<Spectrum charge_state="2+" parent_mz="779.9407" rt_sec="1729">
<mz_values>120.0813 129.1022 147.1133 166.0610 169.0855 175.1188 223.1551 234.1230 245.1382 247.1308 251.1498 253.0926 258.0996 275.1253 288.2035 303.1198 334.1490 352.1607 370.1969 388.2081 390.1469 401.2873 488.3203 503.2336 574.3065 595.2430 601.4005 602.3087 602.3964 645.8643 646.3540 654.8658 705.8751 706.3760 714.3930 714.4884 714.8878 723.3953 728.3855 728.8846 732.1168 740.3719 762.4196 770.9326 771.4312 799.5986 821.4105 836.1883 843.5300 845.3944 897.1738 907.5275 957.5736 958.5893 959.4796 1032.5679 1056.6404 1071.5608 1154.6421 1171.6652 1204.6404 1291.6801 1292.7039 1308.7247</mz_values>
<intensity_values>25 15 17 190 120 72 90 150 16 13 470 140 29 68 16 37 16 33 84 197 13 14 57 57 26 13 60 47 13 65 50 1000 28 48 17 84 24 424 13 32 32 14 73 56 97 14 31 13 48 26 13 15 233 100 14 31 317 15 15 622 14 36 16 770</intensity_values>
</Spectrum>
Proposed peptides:
* IHHDVNELLSLLR [0.99]
Elemental formula: C69H115N21O20
Calculated mass: 1557.8627 Da
Backbone bonds with an ion: 12 of 12
From protein: Gamma-tubulin complex component 2 (TUBGCP2, Q9BSJ2)
Location: 6-18
Protein's organism: Homo sapiens
Measured neutral mass: 1557.867 Da
Stretches of unproven order: none
Identified fragments:
mz,ion
175.1188,y1
223.1551,a2
247.1308,internal HH-CO
251.1498,b2
253.0926,internal HD
275.1253,internal HH
288.2035,y2
352.1607,internal HDV
370.1969,b3-H2O
388.2081,b3
401.2873,y3
488.3203,y4
503.2336,b4
574.3065,a5
601.4005,y5
602.3087,b5
645.8643,y11-H2O^2
646.3540,y11-NH3^2
654.8658,y11^2
714.3930,y12-H2O^2
714.4884,y6
714.8878,y12-NH3^2
723.3953,y12^2
770.9326,prec-H2O^2
771.4312,prec-NH3^2
843.5300,y7
845.3944,b7
957.5736,y8
1056.6404,y9
1071.5608,b9
1154.6421,y10-NH3
1171.6652,y10
1308.7247,y11

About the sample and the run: Organism(s): Homo sapiens. The sample: run type: fraction series; strain: HEK293; material: cells; fraction: 16. The proteins were cleaved with trypsin. Precursors were fragmented using HCD.